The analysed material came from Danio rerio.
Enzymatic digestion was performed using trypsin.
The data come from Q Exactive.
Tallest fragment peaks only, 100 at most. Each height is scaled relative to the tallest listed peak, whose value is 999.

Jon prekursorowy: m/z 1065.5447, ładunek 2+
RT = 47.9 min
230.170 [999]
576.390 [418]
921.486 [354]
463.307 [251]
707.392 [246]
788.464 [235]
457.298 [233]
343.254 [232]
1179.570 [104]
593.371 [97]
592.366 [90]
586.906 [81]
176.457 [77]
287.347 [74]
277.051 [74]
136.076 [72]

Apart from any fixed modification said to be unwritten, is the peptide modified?
Yes (a TMT 6/10/11-plex tag on the N-terminus and a TMT 6/10/11-plex tag on K14).

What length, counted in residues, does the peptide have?
It contains 14 residues.

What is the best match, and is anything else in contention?
(+229.16)-LNYSVDEEYPDLSK(+229.16) [firm]

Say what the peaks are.
- cleaved tag, 230.170
- y3, 576.390
- b6, 921.486
- y2, 463.307
- b4, 707.392
- y5, 788.464
- b2, 457.298
- b1, 343.254
- b8, 1179.570
- a3, 592.366
- immonium Y, 136.076